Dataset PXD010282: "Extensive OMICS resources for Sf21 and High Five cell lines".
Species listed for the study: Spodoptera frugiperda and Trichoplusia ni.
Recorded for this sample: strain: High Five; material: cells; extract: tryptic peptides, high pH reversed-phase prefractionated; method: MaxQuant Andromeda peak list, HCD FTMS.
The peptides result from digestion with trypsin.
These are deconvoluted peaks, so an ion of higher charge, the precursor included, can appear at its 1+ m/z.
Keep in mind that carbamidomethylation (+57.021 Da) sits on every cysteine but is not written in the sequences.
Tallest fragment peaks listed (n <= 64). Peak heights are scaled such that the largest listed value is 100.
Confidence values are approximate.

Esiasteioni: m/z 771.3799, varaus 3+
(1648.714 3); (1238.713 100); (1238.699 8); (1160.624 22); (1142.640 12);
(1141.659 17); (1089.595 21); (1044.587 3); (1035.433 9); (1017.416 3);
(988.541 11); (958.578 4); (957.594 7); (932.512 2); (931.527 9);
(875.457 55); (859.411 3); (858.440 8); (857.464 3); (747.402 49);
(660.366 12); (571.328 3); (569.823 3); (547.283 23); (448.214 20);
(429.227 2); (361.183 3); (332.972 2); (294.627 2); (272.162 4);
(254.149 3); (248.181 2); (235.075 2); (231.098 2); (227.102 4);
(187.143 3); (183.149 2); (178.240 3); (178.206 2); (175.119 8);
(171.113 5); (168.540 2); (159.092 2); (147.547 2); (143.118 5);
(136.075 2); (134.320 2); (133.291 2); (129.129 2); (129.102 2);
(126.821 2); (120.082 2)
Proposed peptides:
1. GLTEDEYSASVATLQSLVSGER, very strong
Mods: none
Calculated mass: 2311.1179 Da
Backbone bonds with an ion: 12 of 21
Neutral mass: 2311.118 Da
Order not fixed by the main ion series: G1-L2, E4-V11, G20-E21
Identified fragments:
136.075: immonium Y
143.118: a2
171.113: b2
175.119: y1
231.098: internal-TE
254.149: b3-H2O
272.162: b3
361.183: y3
429.227: y8-H2O 2+
448.214: y4
547.283: y5
660.366: y6
747.402: y7
858.440: y8-NH3
875.457: y8
988.541: y9
1035.433: b10-H2O
1089.595: y10
1160.624: y11